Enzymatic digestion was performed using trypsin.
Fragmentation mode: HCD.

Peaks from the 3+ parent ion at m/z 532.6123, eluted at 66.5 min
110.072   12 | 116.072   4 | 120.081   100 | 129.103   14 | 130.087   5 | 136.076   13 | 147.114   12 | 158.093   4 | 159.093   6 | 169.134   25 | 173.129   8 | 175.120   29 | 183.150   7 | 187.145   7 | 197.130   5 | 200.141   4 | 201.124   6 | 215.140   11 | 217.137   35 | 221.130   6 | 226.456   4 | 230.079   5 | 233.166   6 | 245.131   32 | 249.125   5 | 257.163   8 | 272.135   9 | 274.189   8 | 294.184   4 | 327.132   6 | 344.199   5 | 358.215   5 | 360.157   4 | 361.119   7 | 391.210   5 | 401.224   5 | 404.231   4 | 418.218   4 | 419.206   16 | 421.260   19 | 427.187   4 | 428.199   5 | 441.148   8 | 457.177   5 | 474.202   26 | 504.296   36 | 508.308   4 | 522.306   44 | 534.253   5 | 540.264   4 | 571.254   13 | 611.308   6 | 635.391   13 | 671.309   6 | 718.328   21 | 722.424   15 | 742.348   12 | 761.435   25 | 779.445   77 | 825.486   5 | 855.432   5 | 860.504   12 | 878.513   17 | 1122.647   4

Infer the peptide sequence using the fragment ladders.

Taking the precursor at m/z 532.6123 with its charge of 3+, we get a neutral mass of 1594.815 Da.

y series, C-terminal end first, starting from the mass of water plus a proton (19.018):
y1 175.120: +156.102 = R
y2 274.189: +99.069 = V
y3 421.260: +147.071 = F
y4 522.306: +101.046 = T
y5 635.391: +113.085 = L/I
y6 722.424: +87.033 = S
y7 779.445: +57.021 = G
y8 878.513: +99.068 = V
y10 1122.647: +244.134 = tentatively F + P, or L/I + M, order unknown
From: last y ion; to: whole peptide (MH+); difference: 473.18 = an open gap

b series (read from the N-terminus; start 1.007, a proton):
b2 245.131: +244.124 = tentatively F + P, or L/I + M, order unknown
b4 474.202: +229.071 = tentatively D + N, order unknown
b5 571.254: +97.052 = P
b6 718.328: +147.074 = F

Reading, N- to C-terminus: (244.124 Da)(229.071 Da)PFVGSLTFVR (unresolved stretches are given as masses). L = Leu or Ile.

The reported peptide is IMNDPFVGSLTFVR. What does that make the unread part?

Gap 244.124 -> IM (244.125)
Gap 229.071 -> ND (229.070)
The peptide's calculated mass is 1594.818 Da.

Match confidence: high, 99%
Annotation: 120.08 is imm F, 779.45 is y7+, 522.31 is y4+, 504.30 is y4-H2O+, 217.14 is a2+, 245.13 is b2+, 175.12 is y1+, 474.20 is b4+, 761.44 is y7-H2O+, 718.33 is b6+, 421.26 is y3+, 878.51 is y8+, 722.42 is y6+, 571.25 is b5+, 635.39 is y5+, 860.50 is y8-H2O+, 215.14 is internal-LT, 274.19 is y2+, 173.13 is internal-SL-CO, 257.16 is y2-NH3+, 361.12 is internal-MND, 187.15 is internal-LT-CO, 327.13 is internal-NDP, 201.12 is internal-SL, 221.13 is internal-TF-CO, 344.20 is internal-PFV, 230.08 is internal-ND, 197.13 is internal-LT-H2O, 457.18 is b4-NH3+, 249.13 is internal-TF, 360.16 is internal-DPF, 158.09 is y1-NH3+, 404.23 is y3-NH3+, 1122.65 is y10+